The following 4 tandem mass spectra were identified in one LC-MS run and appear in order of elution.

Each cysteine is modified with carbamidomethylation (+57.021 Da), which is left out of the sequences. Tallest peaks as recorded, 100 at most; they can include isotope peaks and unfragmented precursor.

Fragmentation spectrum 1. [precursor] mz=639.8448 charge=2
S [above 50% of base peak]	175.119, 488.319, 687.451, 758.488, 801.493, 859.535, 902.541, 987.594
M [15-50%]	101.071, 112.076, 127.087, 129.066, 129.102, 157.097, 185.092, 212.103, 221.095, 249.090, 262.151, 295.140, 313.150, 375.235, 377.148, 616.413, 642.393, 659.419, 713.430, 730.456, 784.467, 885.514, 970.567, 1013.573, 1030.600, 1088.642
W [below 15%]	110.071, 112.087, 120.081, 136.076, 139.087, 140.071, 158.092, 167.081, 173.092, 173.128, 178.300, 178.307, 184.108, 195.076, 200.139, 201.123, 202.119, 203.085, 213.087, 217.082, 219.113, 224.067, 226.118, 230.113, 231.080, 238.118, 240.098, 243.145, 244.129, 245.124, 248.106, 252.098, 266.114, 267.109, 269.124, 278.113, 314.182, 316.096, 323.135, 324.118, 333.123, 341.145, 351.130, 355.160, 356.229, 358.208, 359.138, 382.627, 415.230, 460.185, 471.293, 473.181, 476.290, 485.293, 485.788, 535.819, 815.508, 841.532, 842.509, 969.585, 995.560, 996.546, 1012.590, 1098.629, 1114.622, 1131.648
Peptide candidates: {"M[Oxidation]TQTAAK[Carbamyl]ILSR": "90%"}
Ions assigned: 902.541 = y8; 488.319 = y4; 175.119 = y1; 801.493 = y7; 375.235 = y3; 730.456 = y6; 784.467 = y7-NH3; 885.514 = y8-NH3; 713.430 = y6-NH3; 262.151 = y2; 101.071 = immonium Q; 249.090 = b2; 221.095 = a2; 1013.573 = y9-NH3; 1030.600 = y9; 642.393 = y5-NH3; 185.092 = b2-CH4SO; 212.103 = int TQ-H2O; 659.419 = y5; 313.150 = b3-CH4SO; 377.148 = b3; 245.124 = y2-NH3; 230.113 = int TQ; 358.208 = y3-NH3; 158.092 = y1-NH3; 173.128 = int LS-CO; 460.185 = b4-H2O; 314.182 = int AAK[Carbamyl]; 231.080 = b2-H2O; 1131.648 = y10; 1114.622 = y10-NH3; 359.138 = b3-H2O; 243.145 = int AK[Carbamyl]; 201.123 = int LS; 173.092 = int TA; 471.293 = y4-NH3; 415.230 = int TAAK[Carbamyl]; 356.229 = int AK[Carbamyl]I; 202.119 = int TQ-CO; 112.087 = immonium R-NH3; 226.118 = int TAA-H2O; 1012.590 = y9-H2O; 244.129 = int TAA

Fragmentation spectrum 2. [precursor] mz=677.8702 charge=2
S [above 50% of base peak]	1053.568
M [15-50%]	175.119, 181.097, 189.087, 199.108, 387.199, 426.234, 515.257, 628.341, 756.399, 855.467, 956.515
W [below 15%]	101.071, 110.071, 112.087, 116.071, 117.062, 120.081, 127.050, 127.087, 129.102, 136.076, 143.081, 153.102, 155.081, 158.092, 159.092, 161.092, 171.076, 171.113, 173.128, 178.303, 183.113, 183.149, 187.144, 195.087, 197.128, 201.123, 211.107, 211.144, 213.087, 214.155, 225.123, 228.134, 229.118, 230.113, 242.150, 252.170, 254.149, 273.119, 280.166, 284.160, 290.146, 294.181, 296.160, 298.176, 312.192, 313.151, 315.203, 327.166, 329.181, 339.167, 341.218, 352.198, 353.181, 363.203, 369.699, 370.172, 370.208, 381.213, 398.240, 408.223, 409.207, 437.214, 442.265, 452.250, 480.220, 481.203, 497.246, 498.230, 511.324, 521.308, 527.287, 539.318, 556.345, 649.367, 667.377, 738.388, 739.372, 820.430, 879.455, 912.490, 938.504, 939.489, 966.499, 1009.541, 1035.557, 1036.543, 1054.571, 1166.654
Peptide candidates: {"TSLPTVQIQPDR": "99%"}
Ions assigned: 1053.568 = y9; 756.399 = y6; 956.515 = y8; 855.467 = y7; 175.119 = y1; 628.341 = y5; 387.199 = y3; 181.097 = int PT-H2O; 199.108 = int PT; 426.234 = int PTVQ; 189.087 = b2; 515.257 = y4; 171.113 = int PT-CO; 370.172 = y3-NH3; 739.372 = y6-NH3; 280.166 = int SLP-H2O; 171.076 = b2-H2O; 284.160 = b3-H2O; 161.092 = a2; 228.134 = int VQ; 539.318 = int PTVQI; 498.230 = y4-NH3; 173.128 = int SL-CO; 298.176 = int SLP; 1035.557 = y9-H2O; 527.287 = y9^2; 201.123 = int SL; 738.388 = y6-H2O; 242.150 = int QI; 667.377 = int PTVQIQ; 497.246 = y4-H2O; 329.181 = int TVQ; 1036.543 = y9-NH3; 101.071 = immonium Q; 1166.654 = y10; 158.092 = y1-NH3; 938.504 = y8-H2O; 370.208 = int QIQ; 273.119 = y2-NH3; 939.489 = y8-NH3; 183.113 = int SL-H2O; 1054.571 = y9 13C; 381.213 = b4-H2O; 294.181 = int LPT-H2O; 213.087 = int PD; 183.149 = int LP-CO; 341.218 = int VQI; 214.155 = int QI-CO; 211.144 = int LP; 290.146 = y2; 112.087 = immonium R-NH3; 312.192 = int LPT; 369.699 = y6-H2O^2; 442.265 = int TVQI

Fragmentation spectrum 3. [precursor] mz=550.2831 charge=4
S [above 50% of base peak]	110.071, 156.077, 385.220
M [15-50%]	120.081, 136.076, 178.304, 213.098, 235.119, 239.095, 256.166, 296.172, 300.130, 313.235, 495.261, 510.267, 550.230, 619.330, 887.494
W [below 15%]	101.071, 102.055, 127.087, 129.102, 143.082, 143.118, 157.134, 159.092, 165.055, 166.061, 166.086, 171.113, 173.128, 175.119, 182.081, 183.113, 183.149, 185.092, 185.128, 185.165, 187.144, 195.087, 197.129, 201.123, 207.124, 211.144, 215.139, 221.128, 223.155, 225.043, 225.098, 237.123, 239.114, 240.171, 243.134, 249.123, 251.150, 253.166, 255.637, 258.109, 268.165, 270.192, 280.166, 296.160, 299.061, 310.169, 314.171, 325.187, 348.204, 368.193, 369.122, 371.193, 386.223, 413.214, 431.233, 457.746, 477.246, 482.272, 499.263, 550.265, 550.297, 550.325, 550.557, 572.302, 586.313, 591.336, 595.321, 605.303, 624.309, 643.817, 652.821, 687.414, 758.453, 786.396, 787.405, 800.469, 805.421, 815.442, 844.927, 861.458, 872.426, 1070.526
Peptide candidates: {"IRDPHLEQLSHTFNPLSGH": "99%"}
Ions assigned: 385.220 = b3; 110.071 = immonium H; 156.077 = y1; 300.130 = y3; 120.081 = immonium F; 235.119 = int PH; 510.267 = y5; 213.098 = y2; 619.330 = b5; 495.261 = b8^2; 253.166 = b2-NH3; 243.134 = int LE; 215.139 = int LE-CO; 310.169 = b5^2; 207.124 = int PH-CO; 201.123 = int LS; 173.128 = int LS-CO; 251.150 = int HL; 183.149 = int PL-CO; 127.087 = b2-NH3^2; 225.098 = int SH; 386.223 = b3 13C; 624.309 = y6; 413.214 = y4; 431.233 = b7^2; 270.192 = b2; 844.927 = b14^2; 221.128 = int TF-CO; 605.303 = y11^2; 223.155 = int HL-CO; 101.071 = immonium Q; 861.458 = b7; 102.055 = immonium E; 195.087 = y2-H2O; 595.321 = b10^2; 348.204 = int PHL; 591.336 = a5; 211.144 = int PL; 477.246 = int PHLE; 586.313 = b10-H2O^2; 239.114 = int HT; 325.187 = int NPL; 368.193 = b3-NH3; 482.272 = b4; 183.113 = int LS-H2O; 872.426 = y8; 249.123 = int TF; 371.193 = int LEQ; 255.637 = y5^2; 258.109 = int EQ

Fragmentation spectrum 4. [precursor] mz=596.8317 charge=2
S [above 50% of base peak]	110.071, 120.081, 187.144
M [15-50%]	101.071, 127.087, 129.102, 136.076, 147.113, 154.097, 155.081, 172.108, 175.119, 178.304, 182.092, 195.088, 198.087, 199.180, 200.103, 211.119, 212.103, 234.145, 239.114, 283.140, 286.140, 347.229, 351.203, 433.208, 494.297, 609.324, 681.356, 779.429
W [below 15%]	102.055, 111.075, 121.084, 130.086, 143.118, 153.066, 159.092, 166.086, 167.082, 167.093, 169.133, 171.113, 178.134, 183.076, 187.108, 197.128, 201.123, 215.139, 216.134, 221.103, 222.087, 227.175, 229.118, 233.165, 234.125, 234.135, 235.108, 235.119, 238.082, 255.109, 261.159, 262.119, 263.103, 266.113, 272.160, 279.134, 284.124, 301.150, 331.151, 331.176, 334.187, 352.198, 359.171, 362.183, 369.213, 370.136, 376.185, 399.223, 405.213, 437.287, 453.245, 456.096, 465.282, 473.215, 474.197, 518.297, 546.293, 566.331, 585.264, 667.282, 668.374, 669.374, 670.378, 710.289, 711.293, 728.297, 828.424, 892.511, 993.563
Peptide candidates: {"QATIGIDFLSK": "99%"}
Ions assigned: 120.081 = immonium F; 779.429 = y7; 234.145 = y2; 681.356 = b7-H2O; 286.140 = int GID; 172.108 = a2; 129.102 = y1-H2O; 283.140 = b3-H2O; 494.297 = y4; 433.208 = int GIDF; 347.229 = y3; 182.092 = b2-H2O; 147.113 = y1; 609.324 = y5; 101.071 = a1; 200.103 = b2; 183.076 = b2-NH3; 828.424 = b8-H2O; 284.124 = b3-NH3; 216.134 = y2-H2O; 453.245 = b5-H2O; 892.511 = y8; 130.086 = y1-NH3; 376.185 = int IDF; 993.563 = y9; 301.150 = b3; 272.160 = int TIG; 399.223 = int IGID; 566.331 = b6-H2O; 121.084 = immonium F 13C

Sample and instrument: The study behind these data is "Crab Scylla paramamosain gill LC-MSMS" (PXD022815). Organism: Scylla paramamosain. Enzymatic digestion was performed using trypsin. Mass spectrometer: Orbitrap Fusion Lumos. Fragmentation method: HCD.